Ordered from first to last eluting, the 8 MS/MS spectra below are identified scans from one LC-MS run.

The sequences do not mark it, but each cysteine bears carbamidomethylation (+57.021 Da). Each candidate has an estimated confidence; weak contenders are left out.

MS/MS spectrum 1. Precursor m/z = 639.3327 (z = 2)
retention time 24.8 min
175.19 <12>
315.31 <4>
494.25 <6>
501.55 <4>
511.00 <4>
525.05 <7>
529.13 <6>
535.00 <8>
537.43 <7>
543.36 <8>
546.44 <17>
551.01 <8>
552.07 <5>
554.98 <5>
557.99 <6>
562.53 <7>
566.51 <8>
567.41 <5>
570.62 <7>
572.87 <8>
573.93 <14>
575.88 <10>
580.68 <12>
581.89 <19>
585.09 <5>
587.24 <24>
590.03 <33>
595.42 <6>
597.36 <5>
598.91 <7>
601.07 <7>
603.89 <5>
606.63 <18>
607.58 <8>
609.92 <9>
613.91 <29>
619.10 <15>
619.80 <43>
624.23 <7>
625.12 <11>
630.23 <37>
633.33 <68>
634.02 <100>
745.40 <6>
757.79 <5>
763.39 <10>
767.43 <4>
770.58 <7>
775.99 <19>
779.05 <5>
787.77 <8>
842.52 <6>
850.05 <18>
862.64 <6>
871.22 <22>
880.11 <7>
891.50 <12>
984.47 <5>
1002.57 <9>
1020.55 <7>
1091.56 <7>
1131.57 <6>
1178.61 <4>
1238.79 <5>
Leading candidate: VSAEKETKEEK
Probability: 99%
Ions assigned: y8++ at 511.00, y9++ at 546.44, y10++ at 590.03, precursor-H2O++ at 630.23, y5 at 634.02, y6 at 763.39, y7 at 891.50, b9-H2O at 984.47, b9 at 1002.57, y8 at 1020.55, y9 at 1091.56, b10 at 1131.57, y10 at 1178.61

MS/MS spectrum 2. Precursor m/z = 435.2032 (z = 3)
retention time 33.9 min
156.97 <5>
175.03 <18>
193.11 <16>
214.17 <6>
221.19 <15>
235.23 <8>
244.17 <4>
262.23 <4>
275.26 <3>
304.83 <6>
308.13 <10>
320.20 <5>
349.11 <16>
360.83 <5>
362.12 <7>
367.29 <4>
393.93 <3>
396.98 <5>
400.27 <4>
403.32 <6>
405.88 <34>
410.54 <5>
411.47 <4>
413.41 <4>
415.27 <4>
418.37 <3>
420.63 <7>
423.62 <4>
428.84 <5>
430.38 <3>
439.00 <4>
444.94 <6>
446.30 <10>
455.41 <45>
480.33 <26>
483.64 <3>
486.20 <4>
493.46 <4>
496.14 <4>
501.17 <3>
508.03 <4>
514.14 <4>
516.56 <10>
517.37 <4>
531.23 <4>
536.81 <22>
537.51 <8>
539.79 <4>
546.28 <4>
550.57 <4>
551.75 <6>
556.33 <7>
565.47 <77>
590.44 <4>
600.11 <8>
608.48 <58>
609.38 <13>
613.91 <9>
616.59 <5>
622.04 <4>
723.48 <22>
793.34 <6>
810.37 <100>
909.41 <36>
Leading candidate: SSGYVSDKMSSR
Probability: 99%
Ions assigned: y1 or b2 at 175.03, y2-H2O at 244.17, y2 at 262.23, y3 at 349.11, y6++ at 362.12, y7++ at 405.88, y8-H2O++ at 446.30, y8++ at 455.41, y4 at 480.33, y9++ at 536.81, y10++ or b11++ at 565.47, y11-H2O++ or y11-NH3++ at 600.11, y5 at 608.48, y5 iso1 at 609.38, y6 at 723.48, y7 at 810.37, y8 at 909.41

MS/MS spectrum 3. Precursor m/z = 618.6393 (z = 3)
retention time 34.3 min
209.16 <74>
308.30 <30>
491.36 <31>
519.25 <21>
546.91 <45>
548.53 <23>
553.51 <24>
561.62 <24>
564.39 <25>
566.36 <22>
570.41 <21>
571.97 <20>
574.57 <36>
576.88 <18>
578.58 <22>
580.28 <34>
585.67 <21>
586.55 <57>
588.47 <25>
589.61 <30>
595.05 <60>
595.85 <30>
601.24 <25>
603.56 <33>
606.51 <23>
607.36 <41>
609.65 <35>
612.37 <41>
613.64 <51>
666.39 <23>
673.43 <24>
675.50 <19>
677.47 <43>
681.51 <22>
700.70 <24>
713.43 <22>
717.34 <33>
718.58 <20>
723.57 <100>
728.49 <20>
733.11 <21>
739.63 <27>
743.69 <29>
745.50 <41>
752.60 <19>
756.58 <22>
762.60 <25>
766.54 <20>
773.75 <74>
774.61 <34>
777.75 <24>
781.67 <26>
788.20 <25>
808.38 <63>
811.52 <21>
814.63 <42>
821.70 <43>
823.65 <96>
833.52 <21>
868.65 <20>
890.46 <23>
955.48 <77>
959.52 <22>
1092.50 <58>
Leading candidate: AHVTPQKHFMADSTQR
Probability: 99%
Ions assigned: b2 at 209.16, b3 at 308.30, y4 at 491.36, y9++ at 546.91, b10++ at 589.61, y15+++ at 595.05, b12-H2O++ at 673.43, y6 at 677.47, y12++ at 723.57, b7 at 762.60, y13++ at 773.75, y7 at 808.38, y14++ at 823.65, y8 at 955.48, y9 at 1092.50

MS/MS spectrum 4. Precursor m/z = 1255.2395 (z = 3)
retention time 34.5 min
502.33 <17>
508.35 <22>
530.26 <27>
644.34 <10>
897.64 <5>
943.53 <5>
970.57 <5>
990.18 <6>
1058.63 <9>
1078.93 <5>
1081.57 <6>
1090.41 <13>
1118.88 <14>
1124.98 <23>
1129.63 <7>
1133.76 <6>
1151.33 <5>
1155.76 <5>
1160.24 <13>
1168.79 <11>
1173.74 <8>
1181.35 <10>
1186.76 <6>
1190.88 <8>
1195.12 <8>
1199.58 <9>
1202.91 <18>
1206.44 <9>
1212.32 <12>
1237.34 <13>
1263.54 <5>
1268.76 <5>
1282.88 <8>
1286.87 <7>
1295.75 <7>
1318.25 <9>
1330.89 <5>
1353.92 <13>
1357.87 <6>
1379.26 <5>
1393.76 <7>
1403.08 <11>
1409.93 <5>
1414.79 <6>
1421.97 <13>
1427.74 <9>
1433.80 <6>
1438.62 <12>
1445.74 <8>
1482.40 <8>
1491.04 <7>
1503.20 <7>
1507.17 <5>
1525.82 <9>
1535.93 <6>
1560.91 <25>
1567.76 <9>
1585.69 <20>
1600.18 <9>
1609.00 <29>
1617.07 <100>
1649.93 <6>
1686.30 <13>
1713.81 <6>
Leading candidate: SASFHPSSSAVAASASPAATHQKPCCSHGKDHDSGTK
Probability: 90%
Ions assigned: a5 at 502.33, b5 at 530.26, y6 at 644.34, y17++ at 990.18, b11 at 1058.63, y32+++ at 1078.93, y10 at 1081.57, b23++ at 1090.41, b33+++ or y33+++ at 1124.98, b12 at 1129.63, y21++ at 1160.24, y11 at 1168.79, y34+++ at 1173.74, y35+++ at 1202.91, y24++ at 1282.88, y25++ at 1318.25, y26++ at 1353.92, y27++ at 1403.08, b16-H2O at 1427.74, y28++ at 1438.62, b16 at 1445.74, y29++ at 1482.40, b30++ at 1503.20, y30++ at 1525.82, b31++ at 1560.91, y14-H2O at 1567.76, y14 at 1585.69, y32-H2O++ at 1609.00, y33++ at 1686.30, y15 at 1713.81

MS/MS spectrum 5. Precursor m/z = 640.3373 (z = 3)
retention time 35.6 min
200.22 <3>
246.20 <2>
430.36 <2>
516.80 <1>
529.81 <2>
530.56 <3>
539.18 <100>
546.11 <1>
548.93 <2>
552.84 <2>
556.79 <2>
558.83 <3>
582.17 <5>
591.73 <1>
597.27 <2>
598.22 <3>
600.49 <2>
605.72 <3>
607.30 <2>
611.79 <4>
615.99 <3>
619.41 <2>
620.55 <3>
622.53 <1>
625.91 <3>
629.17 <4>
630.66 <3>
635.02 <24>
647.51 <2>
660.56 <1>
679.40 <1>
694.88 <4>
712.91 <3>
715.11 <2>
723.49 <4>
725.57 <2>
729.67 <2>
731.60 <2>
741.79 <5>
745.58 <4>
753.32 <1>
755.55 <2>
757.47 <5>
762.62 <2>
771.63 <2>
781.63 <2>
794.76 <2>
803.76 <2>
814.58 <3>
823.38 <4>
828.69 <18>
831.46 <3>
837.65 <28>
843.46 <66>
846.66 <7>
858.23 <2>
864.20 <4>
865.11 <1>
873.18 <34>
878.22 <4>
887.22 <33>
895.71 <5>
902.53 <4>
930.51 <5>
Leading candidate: NISERKDYRPETPSVK
Probability: 99%
Ions assigned: a2 at 200.22, y2 at 246.20, y9++ at 539.18, b11++ at 694.88, b12++ at 745.58, y7 at 757.47, b14-H2O++ at 828.69, b14++ or y14-H2O++ at 837.65, b7 at 843.46, y14++ at 846.66, b15++ at 887.22

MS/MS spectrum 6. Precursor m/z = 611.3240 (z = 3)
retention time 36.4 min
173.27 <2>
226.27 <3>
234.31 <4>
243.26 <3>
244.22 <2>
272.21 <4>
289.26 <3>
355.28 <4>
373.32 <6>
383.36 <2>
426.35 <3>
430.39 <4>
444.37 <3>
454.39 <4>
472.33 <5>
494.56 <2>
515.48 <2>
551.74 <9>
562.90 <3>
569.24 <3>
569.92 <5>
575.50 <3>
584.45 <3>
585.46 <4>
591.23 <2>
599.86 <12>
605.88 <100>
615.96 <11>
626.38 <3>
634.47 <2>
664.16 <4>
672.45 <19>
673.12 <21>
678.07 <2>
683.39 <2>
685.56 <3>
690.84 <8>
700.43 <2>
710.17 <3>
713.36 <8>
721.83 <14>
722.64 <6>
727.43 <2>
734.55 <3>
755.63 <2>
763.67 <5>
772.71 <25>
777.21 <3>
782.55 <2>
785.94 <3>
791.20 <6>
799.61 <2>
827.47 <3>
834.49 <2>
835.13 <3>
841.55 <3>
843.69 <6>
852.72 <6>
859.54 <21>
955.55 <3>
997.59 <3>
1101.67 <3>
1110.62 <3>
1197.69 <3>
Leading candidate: QCTVLENKPKESALSK
Probability: 99%
Ions assigned: y2 at 234.31, b2 at 289.26, y8++ at 430.39, y10++ at 551.74, b10++ at 599.86, y11++ at 615.96, y6 at 634.47, y12++ at 672.45, y13++ at 721.83, y14++ at 772.71, b7-H2O at 827.47, y8 at 859.54, y10 at 1101.67

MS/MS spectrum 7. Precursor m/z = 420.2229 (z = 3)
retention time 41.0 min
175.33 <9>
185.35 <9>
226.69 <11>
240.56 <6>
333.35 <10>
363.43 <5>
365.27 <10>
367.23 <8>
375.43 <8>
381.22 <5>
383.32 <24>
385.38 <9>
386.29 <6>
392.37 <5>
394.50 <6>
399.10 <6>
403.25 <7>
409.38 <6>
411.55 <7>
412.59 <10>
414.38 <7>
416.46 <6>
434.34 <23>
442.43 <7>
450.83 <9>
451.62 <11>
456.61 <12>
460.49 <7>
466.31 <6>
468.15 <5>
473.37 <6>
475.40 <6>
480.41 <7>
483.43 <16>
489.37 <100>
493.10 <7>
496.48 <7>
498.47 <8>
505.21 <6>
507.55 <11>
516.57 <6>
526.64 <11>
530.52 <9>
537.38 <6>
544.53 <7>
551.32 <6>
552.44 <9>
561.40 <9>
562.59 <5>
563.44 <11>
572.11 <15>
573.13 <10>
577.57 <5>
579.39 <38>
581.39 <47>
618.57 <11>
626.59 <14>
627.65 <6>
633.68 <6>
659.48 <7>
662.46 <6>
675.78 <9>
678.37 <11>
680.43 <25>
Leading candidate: HSASPVVFTSAR
Probability: 99%
Ions assigned: y1 at 175.33, y3 at 333.35, b4-H2O at 365.27, b4 at 383.32, y4 at 434.34, b5 at 480.41, b10-H2O++ at 498.47, b10++ at 507.55, y11++ or b6-H2O at 561.40, b6 at 579.39, y5 at 581.39, b7 at 678.37, y6 at 680.43

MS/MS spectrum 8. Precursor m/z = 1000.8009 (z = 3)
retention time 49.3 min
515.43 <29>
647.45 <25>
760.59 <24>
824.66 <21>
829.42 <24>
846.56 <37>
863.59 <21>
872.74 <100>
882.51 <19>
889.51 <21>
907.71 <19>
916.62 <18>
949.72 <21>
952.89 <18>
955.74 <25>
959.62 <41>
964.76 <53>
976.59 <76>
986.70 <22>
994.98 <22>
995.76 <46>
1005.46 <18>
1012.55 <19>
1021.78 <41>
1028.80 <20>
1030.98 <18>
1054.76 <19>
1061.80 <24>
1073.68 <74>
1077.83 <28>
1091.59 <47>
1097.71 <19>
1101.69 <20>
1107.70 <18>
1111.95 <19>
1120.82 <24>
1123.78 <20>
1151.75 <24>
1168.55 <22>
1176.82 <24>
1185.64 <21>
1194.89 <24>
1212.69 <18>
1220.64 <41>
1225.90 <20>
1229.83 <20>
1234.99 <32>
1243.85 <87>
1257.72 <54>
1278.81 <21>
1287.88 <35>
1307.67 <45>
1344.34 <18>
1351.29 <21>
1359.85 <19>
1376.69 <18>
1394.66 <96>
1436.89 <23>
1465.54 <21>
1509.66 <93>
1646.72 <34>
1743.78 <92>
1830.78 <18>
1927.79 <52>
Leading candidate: KGELSPSFINPSPHDSSEDSELSQAEGR
Probability: 99%
Ions assigned: b5 at 515.43, y6 at 647.45, y7 at 760.59, b8-NH3 or y23+++ at 829.42, b8 at 846.56, y16-H2O++ at 863.59, y16++ at 872.74, y8 at 889.51, b18++ or y18-H2O++ at 955.74, b9 at 959.62, y18++ at 964.76, y9 at 976.59, precursor-H2O+++ at 994.98, y19++ at 1021.78, b10 at 1073.68, y10 at 1091.59, y21++ at 1151.75, b22-H2O++ at 1168.55, y11 at 1220.64, y23++ at 1243.85, b12 at 1257.72, y12 at 1307.67, y13 at 1394.66, y27++ at 1436.89, y14 at 1509.66, y15 at 1646.72, y16 at 1743.78, y17 at 1830.78, y18 at 1927.79

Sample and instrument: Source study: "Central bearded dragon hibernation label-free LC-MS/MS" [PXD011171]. Species sampled: Pogona vitticeps. The proteins had been digested by trypsin. The data come from Orbitrap Fusion Lumos. MS2 resolution: low (0.5 m/z tolerance).